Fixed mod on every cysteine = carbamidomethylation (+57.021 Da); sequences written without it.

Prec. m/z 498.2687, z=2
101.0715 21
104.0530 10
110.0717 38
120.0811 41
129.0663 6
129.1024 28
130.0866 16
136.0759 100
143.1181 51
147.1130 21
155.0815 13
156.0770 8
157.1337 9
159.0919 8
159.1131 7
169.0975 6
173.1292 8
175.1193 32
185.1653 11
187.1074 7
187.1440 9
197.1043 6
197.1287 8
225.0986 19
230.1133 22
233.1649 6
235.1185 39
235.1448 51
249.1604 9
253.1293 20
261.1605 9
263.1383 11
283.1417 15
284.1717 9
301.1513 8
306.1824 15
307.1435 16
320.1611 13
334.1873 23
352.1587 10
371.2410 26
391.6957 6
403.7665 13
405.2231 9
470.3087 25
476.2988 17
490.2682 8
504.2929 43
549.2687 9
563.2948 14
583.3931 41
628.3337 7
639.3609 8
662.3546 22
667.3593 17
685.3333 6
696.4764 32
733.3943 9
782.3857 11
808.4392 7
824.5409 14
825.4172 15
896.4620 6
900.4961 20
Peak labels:
  230.1133 y2
  563.2948 y5
  733.3943 y7
  896.4620 y8
  263.1383 b2
  320.1611 b3
  667.3593 b6
  334.1873 b6^2
  235.1448 a2
  639.3609 a6
  405.2231 internal-GLPH
  110.0717 Imm-H
  136.0759 Imm-Y
Likeliest peptide: VYGLPHVPN - 65%; HPVGSVTGNK - 5%; anything else - 30%

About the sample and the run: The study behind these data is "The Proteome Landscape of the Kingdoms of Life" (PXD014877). Sample details: organism: Gallus gallus; fraction: high-pH fraction 7. The peptides result from digestion with trypsin. The peptide ions were fragmented by HCD; the mass spectrometer was Q Exactive.